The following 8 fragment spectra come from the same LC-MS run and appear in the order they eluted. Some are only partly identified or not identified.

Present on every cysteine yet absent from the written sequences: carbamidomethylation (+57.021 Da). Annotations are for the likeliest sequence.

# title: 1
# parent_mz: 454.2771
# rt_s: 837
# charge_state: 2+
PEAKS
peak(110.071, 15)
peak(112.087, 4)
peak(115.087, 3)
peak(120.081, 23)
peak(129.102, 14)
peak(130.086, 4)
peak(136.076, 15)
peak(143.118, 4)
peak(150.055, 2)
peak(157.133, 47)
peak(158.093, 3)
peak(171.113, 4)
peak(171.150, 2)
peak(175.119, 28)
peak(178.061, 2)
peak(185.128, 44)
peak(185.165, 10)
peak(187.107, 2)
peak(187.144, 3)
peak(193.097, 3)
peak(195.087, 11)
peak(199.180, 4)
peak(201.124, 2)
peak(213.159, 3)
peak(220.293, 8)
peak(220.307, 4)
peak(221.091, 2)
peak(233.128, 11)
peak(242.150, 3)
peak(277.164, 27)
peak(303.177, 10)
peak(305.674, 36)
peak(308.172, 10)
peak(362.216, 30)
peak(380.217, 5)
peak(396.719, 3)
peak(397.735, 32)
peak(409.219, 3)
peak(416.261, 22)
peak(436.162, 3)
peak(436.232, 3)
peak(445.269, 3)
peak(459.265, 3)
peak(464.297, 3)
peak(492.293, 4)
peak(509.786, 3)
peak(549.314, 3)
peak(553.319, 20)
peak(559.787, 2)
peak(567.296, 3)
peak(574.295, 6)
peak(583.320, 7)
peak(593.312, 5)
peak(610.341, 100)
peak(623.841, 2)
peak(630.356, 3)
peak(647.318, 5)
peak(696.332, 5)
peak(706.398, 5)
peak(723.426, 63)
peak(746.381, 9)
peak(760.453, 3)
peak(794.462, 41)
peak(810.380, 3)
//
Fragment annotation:
175.119  y1
303.177  y2
416.261  y3
553.319  y4
277.164  y4²⁺
610.341  y5
305.674  y5²⁺
723.426  y6
362.216  y6²⁺
794.462  y7
397.735  y7²⁺
185.128  b2
492.293  b5
158.093  y1-NH3
593.312  y5-NH3
706.398  y6-NH3
157.133  a2
464.297  a5
445.269  parent-H2O²⁺
143.118  int IG-CO
171.113  int IG
195.087  int GH
242.150  int IQ
308.172  int IGH
436.232  int GHIQ
110.071  H immonium
112.087  R-NH3 immonium
Putative peptide: IAIGHIQR, probability 99%
Formula: C40H70N14O10
Explained intensity: 75%
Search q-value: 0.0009
Order not shown by the fragments: none

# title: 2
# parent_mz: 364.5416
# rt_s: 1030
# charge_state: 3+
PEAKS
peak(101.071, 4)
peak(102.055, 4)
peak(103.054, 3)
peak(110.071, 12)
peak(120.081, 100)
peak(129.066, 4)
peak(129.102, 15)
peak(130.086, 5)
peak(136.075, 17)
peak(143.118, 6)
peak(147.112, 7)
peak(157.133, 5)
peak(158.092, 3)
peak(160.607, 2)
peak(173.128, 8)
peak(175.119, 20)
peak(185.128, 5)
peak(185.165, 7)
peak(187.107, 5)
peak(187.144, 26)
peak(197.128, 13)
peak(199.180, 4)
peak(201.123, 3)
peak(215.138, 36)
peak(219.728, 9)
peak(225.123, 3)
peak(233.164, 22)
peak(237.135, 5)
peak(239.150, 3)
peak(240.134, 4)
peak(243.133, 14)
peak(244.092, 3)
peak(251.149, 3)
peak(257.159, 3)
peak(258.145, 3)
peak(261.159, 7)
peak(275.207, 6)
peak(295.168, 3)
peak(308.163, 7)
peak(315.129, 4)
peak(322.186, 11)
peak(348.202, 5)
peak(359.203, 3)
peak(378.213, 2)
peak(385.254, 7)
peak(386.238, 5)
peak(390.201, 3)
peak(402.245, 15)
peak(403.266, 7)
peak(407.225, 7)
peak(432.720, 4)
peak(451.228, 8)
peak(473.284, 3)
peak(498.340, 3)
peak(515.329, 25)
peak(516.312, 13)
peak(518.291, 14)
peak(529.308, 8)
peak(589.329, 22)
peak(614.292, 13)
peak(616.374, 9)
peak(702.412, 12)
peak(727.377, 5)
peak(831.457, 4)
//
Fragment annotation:
147.112  y1
275.207  y2
403.266  y3
518.291  y4
589.329  y5
295.168  y5²⁺
702.412  y6
831.457  y7
261.159  b2
390.201  b3
129.102  y1-H2O
130.086  y1-NH3
385.254  y3-H2O
386.238  y3-NH3
407.225  y7-H2O²⁺
233.164  a2
315.129  int ADQ
101.071  Q immonium
102.055  E immonium
120.081  F immonium
Putative peptide: FLEIADQKK, probability 99%
Formula: C50H82N12O15
Explained intensity: 41%
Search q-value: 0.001
Order not shown by the fragments: F1-L2

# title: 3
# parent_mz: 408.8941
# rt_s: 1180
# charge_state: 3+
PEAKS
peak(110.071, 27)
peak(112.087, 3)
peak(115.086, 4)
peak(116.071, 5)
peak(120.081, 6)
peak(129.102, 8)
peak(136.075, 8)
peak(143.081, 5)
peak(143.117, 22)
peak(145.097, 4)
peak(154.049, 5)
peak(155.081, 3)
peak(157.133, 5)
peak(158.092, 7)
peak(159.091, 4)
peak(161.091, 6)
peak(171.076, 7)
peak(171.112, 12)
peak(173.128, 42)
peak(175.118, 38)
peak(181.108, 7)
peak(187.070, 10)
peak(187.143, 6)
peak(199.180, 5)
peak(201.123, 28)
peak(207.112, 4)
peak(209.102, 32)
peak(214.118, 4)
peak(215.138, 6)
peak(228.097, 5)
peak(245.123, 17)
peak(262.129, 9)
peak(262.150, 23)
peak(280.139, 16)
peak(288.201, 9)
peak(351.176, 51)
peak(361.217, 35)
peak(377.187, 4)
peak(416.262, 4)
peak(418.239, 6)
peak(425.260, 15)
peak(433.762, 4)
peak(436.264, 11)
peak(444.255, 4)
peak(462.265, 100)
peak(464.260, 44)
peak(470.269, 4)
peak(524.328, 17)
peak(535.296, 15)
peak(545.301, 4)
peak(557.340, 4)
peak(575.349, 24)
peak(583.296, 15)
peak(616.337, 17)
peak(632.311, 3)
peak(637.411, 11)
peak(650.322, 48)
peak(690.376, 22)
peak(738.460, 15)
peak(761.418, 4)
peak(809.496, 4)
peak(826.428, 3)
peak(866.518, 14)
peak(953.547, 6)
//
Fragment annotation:
175.118  y1
262.150  y2
361.217  y3
462.265  y4
575.349  y5
690.376  y6
761.418  y7
209.102  b2
280.139  b3
351.176  b4
464.260  b5
535.296  b6
650.322  b7
158.092  y1-NH3
245.123  y2-NH3
444.255  y4-H2O
557.340  y5-H2O
262.129  b3-H2O
632.311  b7-H2O
181.108  a2
436.264  a5
115.086  int AA-CO
143.081  int AA
173.128  int TV-CO
187.070  int AD
187.143  int IT-CO
201.123  int TV
214.118  int AAA
215.138  int IT
110.071  H immonium
112.087  R-NH3 immonium
Putative peptide: HAAAIADITVSR, probability 99%
Formula: C52H89N17O17
Explained intensity: 72%
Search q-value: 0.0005
Order not shown by the fragments: H1-A2

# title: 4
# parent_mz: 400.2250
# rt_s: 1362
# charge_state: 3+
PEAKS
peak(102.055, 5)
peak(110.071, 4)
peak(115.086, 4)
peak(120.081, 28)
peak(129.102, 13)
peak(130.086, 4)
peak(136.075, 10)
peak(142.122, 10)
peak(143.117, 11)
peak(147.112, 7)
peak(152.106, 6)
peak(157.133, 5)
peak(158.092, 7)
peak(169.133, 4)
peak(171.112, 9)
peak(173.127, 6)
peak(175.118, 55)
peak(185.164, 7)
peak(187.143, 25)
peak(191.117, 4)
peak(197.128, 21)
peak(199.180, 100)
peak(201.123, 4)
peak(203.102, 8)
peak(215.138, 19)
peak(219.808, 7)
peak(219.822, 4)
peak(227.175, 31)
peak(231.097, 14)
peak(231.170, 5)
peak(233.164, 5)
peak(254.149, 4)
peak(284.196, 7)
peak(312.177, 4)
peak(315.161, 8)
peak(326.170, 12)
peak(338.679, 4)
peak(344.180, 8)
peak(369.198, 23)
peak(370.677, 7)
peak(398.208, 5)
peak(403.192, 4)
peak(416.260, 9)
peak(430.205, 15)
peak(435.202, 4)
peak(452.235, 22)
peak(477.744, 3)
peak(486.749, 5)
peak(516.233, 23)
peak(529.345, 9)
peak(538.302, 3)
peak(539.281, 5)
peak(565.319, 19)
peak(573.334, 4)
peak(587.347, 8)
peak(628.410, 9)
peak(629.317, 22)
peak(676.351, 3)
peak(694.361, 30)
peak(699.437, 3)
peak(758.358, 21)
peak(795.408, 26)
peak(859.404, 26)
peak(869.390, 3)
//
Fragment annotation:
175.118  y1
312.177  y2
369.198  y3
516.233  y4
629.317  y5
315.161  y5²⁺
758.358  y6
859.404  y7
430.205  y7²⁺
486.749  y8²⁺
227.175  b2
158.092  y1-NH3
452.235  y4-CH4SO
565.319  y5-CH4SO
694.361  y6-CH4SO
370.677  y6-H2O²⁺
795.408  y7-CH4SO
398.208  y7-CH4SO²⁺
477.744  y8-H2O²⁺
199.180  a2
187.143  int LT-CO
197.128  int LT-H2O
203.102  int TE-CO
215.138  int LT
231.097  int TE
326.170  int LTE-H2O
344.180  int LTE
102.055  E immonium
110.071  H immonium
Putative peptide: IILTEIM[+15.9949]GHR, probability 99%
Formula: C52H91N15O15S
Explained intensity: 71%
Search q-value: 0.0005
Order not shown by the fragments: none

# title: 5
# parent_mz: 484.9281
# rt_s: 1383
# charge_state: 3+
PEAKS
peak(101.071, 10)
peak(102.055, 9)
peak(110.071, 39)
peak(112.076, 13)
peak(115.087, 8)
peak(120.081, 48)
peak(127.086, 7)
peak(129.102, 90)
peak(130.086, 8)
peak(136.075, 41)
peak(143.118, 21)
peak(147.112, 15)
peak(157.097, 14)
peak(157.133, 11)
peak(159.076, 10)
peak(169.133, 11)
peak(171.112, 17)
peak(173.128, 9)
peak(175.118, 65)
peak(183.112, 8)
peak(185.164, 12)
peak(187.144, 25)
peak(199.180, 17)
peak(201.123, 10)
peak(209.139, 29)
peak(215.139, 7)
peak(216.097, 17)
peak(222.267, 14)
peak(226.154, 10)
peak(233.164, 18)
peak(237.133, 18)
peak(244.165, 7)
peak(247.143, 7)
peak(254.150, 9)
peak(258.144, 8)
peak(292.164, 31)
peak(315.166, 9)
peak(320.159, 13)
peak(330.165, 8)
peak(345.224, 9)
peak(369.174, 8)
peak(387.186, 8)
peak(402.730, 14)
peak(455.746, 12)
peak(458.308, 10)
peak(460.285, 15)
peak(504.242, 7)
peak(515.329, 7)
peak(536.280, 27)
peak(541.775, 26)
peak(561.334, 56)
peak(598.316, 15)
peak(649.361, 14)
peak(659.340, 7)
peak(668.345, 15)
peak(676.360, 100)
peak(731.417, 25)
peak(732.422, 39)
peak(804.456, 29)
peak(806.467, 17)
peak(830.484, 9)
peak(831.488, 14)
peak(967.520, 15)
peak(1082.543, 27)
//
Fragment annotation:
175.118  y1
460.285  y4
561.334  y5
676.360  y6
804.456  y7
402.730  y7²⁺
967.520  y8
1082.543  y9
541.775  y9²⁺
598.316  y10²⁺
157.097  b2
258.144  b3
659.340  y6-NH3
668.345  y12-H2O²⁺
129.102  a2
159.076  int GT
187.144  int TI-CO
215.139  int TI
292.164  int YK
330.165  int TID
387.186  int GTID
136.075  Y immonium
Putative peptide: VGTIDYKDTATLR, probability 99%
Formula: C63H105N17O22
Explained intensity: 50%
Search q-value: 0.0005
Order not shown by the fragments: V1-G2, A10-L12

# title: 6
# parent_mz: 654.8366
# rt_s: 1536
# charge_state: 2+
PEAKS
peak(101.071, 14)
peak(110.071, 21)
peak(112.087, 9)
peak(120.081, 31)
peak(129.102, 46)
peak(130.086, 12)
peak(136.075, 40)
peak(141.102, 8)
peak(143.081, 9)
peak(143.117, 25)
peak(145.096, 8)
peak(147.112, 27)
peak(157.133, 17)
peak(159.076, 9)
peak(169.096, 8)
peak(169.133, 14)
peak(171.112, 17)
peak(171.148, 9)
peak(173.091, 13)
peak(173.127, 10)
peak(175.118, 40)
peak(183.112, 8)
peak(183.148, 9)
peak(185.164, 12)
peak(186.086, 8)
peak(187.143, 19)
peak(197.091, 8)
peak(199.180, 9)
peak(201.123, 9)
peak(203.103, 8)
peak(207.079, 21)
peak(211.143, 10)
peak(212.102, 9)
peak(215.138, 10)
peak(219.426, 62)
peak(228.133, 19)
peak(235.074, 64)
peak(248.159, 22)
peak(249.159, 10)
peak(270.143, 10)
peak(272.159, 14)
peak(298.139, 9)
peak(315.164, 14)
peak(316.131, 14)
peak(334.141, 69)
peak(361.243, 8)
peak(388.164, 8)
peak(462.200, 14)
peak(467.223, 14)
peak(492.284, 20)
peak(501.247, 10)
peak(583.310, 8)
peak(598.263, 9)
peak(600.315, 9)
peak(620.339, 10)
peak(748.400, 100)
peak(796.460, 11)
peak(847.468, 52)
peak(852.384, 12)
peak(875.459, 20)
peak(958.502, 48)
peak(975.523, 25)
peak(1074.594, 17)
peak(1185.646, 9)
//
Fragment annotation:
147.112  y1
248.159  y2
361.243  y3
492.284  y4
620.339  y5
748.400  y7
847.468  y8
975.523  y9
1074.594  y10
235.074  b2
334.141  b3
462.200  b4
129.102  y1-H2O
130.086  y1-NH3
958.502  y9-NH3
270.143  b3-CH4SO
316.131  b3-H2O
207.079  a2
187.143  int LT-CO
215.138  int LT
228.133  int VQ
315.164  int SVQ
388.164  int GAQM
101.071  Q immonium
Putative peptide: M[+15.9949]SVQVGAQMLTK, probability 99%
Formula: C54H97N15O18S2
Explained intensity: 54%
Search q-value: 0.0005
Order not shown by the fragments: M1-S2, G6-A7

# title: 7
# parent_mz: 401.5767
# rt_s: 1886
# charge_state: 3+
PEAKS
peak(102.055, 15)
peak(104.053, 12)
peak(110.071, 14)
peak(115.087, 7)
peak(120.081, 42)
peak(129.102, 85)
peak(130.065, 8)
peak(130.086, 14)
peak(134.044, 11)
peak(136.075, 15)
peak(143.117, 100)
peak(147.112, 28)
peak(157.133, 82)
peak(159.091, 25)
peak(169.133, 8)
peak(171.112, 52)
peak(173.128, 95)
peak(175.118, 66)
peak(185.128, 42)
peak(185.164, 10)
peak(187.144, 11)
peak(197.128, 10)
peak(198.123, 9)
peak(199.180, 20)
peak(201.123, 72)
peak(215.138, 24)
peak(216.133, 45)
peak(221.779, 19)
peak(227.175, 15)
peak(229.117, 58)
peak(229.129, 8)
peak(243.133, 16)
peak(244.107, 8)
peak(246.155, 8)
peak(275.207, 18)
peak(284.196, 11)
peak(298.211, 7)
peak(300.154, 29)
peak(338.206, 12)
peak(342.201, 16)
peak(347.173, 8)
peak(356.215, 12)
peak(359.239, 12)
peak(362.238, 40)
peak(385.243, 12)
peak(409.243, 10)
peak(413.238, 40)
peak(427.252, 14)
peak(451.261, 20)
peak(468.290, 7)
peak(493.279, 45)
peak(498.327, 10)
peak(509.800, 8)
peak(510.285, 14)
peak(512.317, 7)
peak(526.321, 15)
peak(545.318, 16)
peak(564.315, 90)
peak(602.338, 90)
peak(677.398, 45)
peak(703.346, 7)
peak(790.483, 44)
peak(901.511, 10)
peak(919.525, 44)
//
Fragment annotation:
147.112  y1
275.207  y2
362.238  y3
493.279  y4
564.315  y5
677.398  y6
790.483  y7
919.525  y8
509.800  y9²⁺
545.318  y10²⁺
185.128  b2
284.196  b3
413.238  b4
526.321  b5
129.102  y1-H2O
130.086  y1-NH3
901.511  y8-H2O
451.261  y8-H2O²⁺
157.133  a2
385.243  a4
498.327  a5
298.211  int LLA
300.154  int AVE
338.206  int ELL-H2O
342.201  int VEL
347.173  int MSK
356.215  int ELL
427.252  int ELLA
102.055  E immonium
104.053  M immonium
Putative peptide: LAVELLAMSKK, probability 65%; or IAVELLAMSKK, probability 35%
Leucine and isoleucine cannot be told apart here.

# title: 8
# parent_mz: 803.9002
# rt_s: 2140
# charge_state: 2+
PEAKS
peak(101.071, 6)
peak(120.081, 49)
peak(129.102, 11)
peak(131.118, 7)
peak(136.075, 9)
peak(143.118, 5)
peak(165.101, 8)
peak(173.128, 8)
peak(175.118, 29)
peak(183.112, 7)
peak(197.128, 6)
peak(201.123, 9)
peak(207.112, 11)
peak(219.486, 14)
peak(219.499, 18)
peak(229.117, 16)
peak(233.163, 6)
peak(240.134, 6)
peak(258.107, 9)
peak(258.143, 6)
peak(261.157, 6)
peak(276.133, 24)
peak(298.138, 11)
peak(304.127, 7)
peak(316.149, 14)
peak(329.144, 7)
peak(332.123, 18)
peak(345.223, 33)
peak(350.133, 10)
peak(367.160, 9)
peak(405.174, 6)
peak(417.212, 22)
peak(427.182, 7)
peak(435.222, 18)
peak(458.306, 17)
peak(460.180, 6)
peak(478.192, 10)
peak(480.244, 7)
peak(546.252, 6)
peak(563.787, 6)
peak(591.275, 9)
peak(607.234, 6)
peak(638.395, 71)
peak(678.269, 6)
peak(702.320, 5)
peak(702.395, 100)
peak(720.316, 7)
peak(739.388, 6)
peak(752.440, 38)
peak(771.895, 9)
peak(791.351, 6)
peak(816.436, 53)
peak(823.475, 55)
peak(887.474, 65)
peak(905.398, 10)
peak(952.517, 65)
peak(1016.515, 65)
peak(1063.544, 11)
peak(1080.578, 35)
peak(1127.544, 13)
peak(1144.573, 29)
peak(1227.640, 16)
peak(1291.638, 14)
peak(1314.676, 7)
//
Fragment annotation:
175.118  y1
345.223  y3
458.306  y4
702.395  y6
816.436  y7
887.474  y8
1016.515  y9
1144.573  y10
1291.638  y11
229.117  b2
316.149  b3
591.275  b5
720.316  b6
791.351  b7
905.398  b8
638.395  y6-CH4SO
752.440  y7-CH4SO
823.475  y8-CH4SO
952.517  y9-CH4SO
1080.578  y10-CH4SO
1127.544  y10-NH3
563.787  y10-H2O²⁺
1227.640  y11-CH4SO
1314.676  y12-CH4SO
298.138  b3-H2O
201.123  a2
771.895  parent-CH4SO²⁺
258.107  int QE
276.133  int FQ
329.144  int QEA
332.123  int DSF-H2O
350.133  int DSF
405.174  int FQE
478.192  int DSFQ
101.071  Q immonium
120.081  F immonium
Putative peptide: LDSFQEANPM[+15.9949]LGLR, probability 99%
Formula: C69H111N19O23S
Explained intensity: 79%
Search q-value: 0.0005
Order not shown by the fragments: L1-D2, P9-M10, G12-L13

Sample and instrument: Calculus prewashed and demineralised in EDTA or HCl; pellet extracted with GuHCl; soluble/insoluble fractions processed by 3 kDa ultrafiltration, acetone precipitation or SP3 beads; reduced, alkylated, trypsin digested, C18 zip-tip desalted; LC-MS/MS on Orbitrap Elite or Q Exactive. Conditions of this sample: organism: Homo sapiens; material: ancient dental calculus; protein fraction: insoluble (GuHCl). Enzyme used for proteolysis: trypsin.